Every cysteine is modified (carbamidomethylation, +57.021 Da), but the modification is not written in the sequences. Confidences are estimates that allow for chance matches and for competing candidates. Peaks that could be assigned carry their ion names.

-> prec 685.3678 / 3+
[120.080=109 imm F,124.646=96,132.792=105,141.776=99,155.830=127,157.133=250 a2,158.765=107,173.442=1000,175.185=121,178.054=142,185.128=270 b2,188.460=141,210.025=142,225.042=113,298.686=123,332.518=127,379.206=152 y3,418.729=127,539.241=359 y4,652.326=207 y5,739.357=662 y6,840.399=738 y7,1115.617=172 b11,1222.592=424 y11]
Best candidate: ALLNVIHAPDAVTSLCFGR (prob. 90%)
Modified residues: only the fixed ones
Molecular formula: C91H148N26O26S
Theoretical neutral mass: 2053.0779 Da
Share of listed intensity explained: 57%
Bonds covered: 8 of 18
Protein: BBSome complex member BBS1 (Bbs1, Q3V3N7)
Neutral mass: 2053.082 Da

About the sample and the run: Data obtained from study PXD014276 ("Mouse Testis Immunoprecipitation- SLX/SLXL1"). This sample is of Mus musculus origin. Sample details: material: testis lysate; treatment: SLX/SLXL1 antibody immunoprecipitation. The enzyme used for digestion was trypsin. The peptide ions were fragmented by HCD.